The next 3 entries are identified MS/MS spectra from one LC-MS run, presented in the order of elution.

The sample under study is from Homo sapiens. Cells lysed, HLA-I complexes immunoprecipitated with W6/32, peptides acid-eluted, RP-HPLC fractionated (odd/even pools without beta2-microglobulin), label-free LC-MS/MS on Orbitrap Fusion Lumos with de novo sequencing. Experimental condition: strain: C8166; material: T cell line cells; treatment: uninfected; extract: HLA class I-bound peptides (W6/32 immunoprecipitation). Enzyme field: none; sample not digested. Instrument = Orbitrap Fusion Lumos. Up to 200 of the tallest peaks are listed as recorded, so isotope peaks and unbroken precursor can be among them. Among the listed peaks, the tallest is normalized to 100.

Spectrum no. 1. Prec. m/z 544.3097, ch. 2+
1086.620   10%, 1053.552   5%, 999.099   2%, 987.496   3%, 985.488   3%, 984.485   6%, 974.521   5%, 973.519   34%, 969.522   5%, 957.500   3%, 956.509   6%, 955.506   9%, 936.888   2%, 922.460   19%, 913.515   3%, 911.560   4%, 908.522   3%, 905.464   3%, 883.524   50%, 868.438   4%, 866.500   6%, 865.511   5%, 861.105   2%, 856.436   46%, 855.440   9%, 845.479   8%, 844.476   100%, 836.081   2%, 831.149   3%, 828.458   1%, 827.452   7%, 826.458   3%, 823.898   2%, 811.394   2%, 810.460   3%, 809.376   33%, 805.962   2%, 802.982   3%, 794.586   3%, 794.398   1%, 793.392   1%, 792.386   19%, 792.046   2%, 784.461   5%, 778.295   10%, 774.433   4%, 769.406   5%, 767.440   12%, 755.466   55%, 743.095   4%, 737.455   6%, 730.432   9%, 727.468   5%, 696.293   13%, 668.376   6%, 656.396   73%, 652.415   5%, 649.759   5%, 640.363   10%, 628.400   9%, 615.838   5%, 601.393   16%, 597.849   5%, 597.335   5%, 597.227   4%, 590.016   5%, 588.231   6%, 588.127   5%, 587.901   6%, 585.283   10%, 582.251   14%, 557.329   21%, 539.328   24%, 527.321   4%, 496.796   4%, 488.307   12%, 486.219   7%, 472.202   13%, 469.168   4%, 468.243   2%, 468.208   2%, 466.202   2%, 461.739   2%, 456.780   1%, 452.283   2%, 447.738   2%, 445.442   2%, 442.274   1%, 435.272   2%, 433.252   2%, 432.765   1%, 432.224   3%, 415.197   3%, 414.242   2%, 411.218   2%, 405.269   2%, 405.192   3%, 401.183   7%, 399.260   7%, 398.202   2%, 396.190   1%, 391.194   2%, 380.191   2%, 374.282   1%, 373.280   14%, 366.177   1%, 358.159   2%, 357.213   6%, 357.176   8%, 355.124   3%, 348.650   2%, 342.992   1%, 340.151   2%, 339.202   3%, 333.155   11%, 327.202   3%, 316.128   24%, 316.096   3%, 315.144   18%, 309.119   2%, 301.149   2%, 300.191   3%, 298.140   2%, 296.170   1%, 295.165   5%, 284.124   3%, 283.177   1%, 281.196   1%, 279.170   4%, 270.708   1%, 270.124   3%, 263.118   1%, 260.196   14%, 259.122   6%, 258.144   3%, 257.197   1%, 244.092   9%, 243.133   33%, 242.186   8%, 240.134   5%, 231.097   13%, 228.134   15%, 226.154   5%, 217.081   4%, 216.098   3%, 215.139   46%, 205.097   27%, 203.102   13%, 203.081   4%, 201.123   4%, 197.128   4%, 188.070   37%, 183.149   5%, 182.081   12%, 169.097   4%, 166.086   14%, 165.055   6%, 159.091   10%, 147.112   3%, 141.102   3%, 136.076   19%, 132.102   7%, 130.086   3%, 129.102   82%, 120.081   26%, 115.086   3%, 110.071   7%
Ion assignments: 159.091 -> W immonium; 205.097 -> y1; 240.134 -> b2-H2O; 258.144 -> b2; 279.170 -> b5++; 300.191 -> internal VSL; 315.144 -> y2-H2O; 316.128 -> y2-NH3; 327.202 -> internal VVQ; 333.155 -> y2; 339.202 -> b3-H2O; 357.213 -> b3; 399.260 -> internal VSLV; 415.197 -> y3-NH3; 432.224 -> y3; 557.329 -> b5; 628.400 -> a6; 656.396 -> b6; 727.468 -> a7; 737.455 -> b7-H2O; 755.466 -> b7; 865.511 -> b8-H2O; 866.500 -> b8-NH3; 883.524 -> b8
Match: KEVSLVVQW [99%]
Probably mixed in: TENDHVLLF (2+), giving 166.086 -> y1; 231.097 -> b2; 597.227 -> b5; 696.293 -> b6; 809.376 -> b7; 922.460 -> b8

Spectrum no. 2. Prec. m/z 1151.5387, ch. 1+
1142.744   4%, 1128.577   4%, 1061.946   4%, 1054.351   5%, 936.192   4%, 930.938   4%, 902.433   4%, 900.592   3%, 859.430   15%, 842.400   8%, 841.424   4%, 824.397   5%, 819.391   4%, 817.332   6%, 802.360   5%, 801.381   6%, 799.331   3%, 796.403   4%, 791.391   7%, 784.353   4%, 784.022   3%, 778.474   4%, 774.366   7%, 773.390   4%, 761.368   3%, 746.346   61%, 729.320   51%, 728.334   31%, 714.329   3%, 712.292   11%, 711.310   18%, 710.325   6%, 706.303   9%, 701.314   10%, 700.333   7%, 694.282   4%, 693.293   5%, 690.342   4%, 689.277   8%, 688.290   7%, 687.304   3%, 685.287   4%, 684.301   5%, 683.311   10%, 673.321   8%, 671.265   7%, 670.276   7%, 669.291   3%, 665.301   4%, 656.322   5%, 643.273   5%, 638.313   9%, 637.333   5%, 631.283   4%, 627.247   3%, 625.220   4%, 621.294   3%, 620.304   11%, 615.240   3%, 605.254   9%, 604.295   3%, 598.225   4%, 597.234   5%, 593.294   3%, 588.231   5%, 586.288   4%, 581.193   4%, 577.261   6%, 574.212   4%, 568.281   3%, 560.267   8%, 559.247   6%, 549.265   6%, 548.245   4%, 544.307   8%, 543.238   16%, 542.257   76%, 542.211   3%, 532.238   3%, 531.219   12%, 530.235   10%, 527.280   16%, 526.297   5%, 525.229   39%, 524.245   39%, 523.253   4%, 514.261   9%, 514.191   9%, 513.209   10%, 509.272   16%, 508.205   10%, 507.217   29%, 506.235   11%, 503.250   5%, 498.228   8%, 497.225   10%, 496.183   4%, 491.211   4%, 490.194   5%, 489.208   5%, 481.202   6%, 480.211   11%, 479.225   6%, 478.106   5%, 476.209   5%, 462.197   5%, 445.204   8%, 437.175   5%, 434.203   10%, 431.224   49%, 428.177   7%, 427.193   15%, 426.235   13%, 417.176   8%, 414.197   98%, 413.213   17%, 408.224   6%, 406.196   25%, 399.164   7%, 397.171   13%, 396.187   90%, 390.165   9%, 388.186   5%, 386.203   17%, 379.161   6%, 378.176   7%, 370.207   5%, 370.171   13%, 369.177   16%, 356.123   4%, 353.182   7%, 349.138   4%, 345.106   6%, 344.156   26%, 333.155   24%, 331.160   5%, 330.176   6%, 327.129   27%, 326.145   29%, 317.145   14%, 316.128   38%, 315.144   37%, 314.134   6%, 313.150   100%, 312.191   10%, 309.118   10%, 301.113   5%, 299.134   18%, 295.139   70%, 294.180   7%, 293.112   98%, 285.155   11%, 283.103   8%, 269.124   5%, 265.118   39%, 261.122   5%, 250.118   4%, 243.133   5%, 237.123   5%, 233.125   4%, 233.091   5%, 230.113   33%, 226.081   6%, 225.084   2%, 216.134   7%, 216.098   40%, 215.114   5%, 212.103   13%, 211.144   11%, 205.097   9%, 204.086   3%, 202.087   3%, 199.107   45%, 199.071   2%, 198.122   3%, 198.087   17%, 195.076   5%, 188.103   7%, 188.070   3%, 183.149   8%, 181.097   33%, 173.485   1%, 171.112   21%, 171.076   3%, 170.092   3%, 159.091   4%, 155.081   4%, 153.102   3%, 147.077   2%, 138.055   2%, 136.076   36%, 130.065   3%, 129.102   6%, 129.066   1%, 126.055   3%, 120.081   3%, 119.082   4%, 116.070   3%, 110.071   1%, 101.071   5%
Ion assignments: 101.071 -> Q immonium; 136.076 -> Y immonium; 159.091 -> W immonium; 205.097 -> y1; 265.118 -> a2; 293.112 -> b2; 294.180 -> internal LPT-H2O; 295.139 -> internal PTN-H2O; 299.134 -> internal TNT-H2O; 312.191 -> internal LPT; 313.150 -> internal PTN; 315.144 -> y2-H2O; 317.145 -> internal TNT; 326.145 -> internal NTQ-H2O; 333.155 -> y2; 344.156 -> internal NTQ; 406.196 -> b3; 414.197 -> internal PTNT; 426.235 -> internal LPTN; 434.203 -> y3; 445.204 -> internal TNTQ; 503.250 -> b4; 530.235 -> y4-H2O; 531.219 -> y4-NH3; 542.257 -> internal PTNTQ; 548.245 -> y4; 586.288 -> b5-H2O; 604.295 -> b5; 631.283 -> y5-H2O; 700.333 -> b6-H2O; 701.314 -> b6-NH3; 728.334 -> y6-H2O; 729.320 -> y6-NH3; 746.346 -> y6; 791.391 -> a7; 801.381 -> b7-H2O; 802.360 -> b7-NH3; 819.391 -> b7; 841.424 -> y7-H2O; 842.400 -> y7-NH3; 859.430 -> y7
Match: YELPTNTQW [99%]

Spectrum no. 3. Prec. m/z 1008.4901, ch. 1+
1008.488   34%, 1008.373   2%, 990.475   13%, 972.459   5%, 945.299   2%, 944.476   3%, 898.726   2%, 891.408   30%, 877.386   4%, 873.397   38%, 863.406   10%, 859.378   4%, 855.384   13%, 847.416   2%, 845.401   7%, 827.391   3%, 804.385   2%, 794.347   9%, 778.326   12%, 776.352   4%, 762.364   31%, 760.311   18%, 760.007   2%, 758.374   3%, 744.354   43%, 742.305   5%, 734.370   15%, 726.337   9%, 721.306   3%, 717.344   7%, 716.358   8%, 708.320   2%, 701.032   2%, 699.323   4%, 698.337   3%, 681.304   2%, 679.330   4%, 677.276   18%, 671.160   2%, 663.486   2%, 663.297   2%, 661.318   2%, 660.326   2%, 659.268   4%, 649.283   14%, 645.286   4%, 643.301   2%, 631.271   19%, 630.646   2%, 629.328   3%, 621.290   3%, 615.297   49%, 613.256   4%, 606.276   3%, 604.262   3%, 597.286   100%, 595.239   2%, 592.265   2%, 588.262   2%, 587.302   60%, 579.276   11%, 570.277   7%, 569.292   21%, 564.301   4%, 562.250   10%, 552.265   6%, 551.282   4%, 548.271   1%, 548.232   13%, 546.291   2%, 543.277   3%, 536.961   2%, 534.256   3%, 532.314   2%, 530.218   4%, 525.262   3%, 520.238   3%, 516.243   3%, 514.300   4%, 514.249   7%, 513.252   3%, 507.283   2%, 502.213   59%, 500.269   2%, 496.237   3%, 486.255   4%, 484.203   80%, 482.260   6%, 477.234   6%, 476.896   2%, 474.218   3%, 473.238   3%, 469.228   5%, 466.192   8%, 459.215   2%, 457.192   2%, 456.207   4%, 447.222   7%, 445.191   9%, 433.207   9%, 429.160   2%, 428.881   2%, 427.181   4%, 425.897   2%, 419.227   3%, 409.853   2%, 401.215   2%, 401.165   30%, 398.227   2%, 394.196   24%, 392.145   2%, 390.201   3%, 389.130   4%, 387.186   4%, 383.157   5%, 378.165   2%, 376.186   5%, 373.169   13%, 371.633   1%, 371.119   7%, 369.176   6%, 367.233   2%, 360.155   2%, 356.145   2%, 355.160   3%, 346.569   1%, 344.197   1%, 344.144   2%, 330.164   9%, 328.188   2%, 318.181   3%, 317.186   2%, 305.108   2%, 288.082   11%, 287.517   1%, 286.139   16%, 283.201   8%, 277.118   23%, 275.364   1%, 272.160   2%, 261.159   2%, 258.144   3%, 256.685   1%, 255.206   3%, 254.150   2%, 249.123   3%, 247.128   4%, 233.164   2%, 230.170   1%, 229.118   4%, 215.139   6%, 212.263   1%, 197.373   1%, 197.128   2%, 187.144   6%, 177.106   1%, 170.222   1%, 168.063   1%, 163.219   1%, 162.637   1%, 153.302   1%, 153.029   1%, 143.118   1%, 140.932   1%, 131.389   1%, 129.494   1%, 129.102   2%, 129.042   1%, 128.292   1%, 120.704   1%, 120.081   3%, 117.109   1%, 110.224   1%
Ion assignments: 120.081 -> F immonium; 187.144 -> a2; 215.139 -> b2; 229.118 -> y2-H2O; 233.164 -> internal IF-CO; 247.128 -> y2; 249.123 -> internal FE-CO; 261.159 -> internal IF; 277.118 -> internal FE; 286.139 -> internal DGI; 288.082 -> internal DDG; 318.181 -> internal GIF; 330.164 -> b3; 344.144 -> internal IDD; 376.186 -> y3-H2O; 390.201 -> internal IFE; 394.196 -> y3; 401.165 -> internal IDDG; 427.181 -> b4-H2O; 433.207 -> internal DGIF; 445.191 -> b4; 447.222 -> internal GIFE; 474.218 -> a5; 484.203 -> b5-H2O; 502.213 -> b5; 507.283 -> y4; 546.291 -> y5-H2O; 564.301 -> y5; 587.302 -> a6; 597.286 -> b6-H2O; 615.297 -> b6; 661.318 -> y6-H2O; 679.330 -> y6; 734.370 -> a7; 744.354 -> b7-H2O; 762.364 -> b7; 776.352 -> y7-H2O; 794.347 -> y7; 863.406 -> a8; 873.397 -> b8-H2O; 891.408 -> b8; 990.475 -> precursor-H2O; 1008.488 -> precursor
Match: TIDDGIFEV [99%]